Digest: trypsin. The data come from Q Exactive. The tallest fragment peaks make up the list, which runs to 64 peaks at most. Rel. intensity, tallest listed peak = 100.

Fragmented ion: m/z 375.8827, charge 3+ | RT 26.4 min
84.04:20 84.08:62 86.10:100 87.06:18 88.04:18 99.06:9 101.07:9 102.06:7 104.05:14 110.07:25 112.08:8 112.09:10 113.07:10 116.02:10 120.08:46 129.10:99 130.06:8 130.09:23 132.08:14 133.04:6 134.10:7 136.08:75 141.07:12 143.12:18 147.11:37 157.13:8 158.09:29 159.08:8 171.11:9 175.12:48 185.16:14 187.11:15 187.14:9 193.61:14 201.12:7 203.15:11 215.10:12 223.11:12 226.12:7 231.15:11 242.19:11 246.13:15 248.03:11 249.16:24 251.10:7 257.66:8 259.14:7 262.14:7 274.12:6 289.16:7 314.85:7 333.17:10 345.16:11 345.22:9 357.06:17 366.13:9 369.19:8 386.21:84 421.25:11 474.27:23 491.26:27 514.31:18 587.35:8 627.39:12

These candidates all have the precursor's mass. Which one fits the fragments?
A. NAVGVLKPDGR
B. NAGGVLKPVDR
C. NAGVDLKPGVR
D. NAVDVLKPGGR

Candidate D, NAVDVLKPGGR. b and y ions matched to peaks: 2 for A, 1 for B, 1 for C and 8 for D.

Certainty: 0.99
Fragment assignments: 84.08 [imm K-17] | 86.10 [imm L/I] | 87.06 [a1] | 88.04 [imm D] | 112.09 [imm R-17] | 158.09 [a2] | 175.12 [y1] | 193.61 [y4^2] | 257.66 [y5^2] | 289.16 [y3] | 369.19 [y4-17] | 386.21 [y4] | 421.25 [y8^2] | 514.31 [y5] | 627.39 [y6]